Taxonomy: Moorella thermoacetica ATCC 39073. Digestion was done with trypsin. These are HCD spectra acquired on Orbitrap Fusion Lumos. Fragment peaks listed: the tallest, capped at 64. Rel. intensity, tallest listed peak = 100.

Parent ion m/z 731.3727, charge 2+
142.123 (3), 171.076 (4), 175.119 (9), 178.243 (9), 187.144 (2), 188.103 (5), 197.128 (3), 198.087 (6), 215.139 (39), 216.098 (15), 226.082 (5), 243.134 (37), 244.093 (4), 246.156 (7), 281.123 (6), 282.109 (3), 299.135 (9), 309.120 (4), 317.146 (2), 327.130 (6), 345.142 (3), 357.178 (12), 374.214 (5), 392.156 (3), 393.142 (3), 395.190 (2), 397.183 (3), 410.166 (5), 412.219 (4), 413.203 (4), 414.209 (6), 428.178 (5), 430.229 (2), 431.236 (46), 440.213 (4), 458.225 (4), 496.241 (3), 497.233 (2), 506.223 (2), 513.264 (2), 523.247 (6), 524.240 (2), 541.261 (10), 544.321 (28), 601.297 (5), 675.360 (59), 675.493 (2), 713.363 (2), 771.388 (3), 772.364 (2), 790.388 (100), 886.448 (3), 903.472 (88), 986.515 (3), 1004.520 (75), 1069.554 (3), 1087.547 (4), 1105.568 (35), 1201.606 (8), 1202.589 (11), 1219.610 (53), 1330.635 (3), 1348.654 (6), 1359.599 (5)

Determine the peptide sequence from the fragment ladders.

Precursor m/z 731.3727, charge 2+, neutral mass 1460.731 Da.

The y series is read from the C-terminus and starts from water plus a proton (19.018):
y1 175.119: +156.101 = R
y2 246.156: +71.037 = A
y3 374.214: +128.058 = Q
y4 431.236: +57.022 = G
y5 544.321: +113.085 = L/I
y6 675.360: +131.039 = M
y7 790.388: +115.028 = D
y8 903.472: +113.084 = L/I
y9 1004.520: +101.048 = T
y10 1105.568: +101.048 = T
y11 1219.610: +114.042 = N
y12 1348.654: +129.044 = E
Whole peptide (MH+) minus the last y ion: 113.08 = L/I

Beginning at a proton (1.007), read the b ions from the N-terminus:
b2 243.134: +242.127 = a mass that would fit E + L/I, or K + N
b3 357.178: +114.044 = N
b4 458.225: +101.047 = T

LENTTLDMLGQAR is the matched peptide, and its calculated mass is 1460.729 Da. These steps cannot tell L from I.

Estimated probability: 99%
Fragment assignments: 175.119 -> y1; 246.156 -> y2; 374.214 -> y3; 431.236 -> y4; 544.321 -> y5; 675.360 -> y6; 790.388 -> y7; 903.472 -> y8; 1004.520 -> y9; 1105.568 -> y10; 1219.610 -> y11; 1348.654 -> y12; 243.134 -> b2; 357.178 -> b3; 458.225 -> b4; 414.209 -> y4-17; 886.448 -> y8-17; 986.515 -> y9-18; 1087.547 -> y10-18; 1201.606 -> y11-18; 1202.589 -> y11-17; 1330.635 -> y12-18; 440.213 -> b4-18; 541.261 -> b5-18; 215.139 -> a2; 430.229 -> a4; 188.103 -> internal NT-28; 198.087 -> internal NT-18; 216.098 -> internal NT; 226.082 -> internal EN-18; 244.093 -> internal EN; 299.135 -> internal NTT-18; 317.146 -> internal NTT; 327.130 -> internal ENT-18; 345.142 -> internal ENT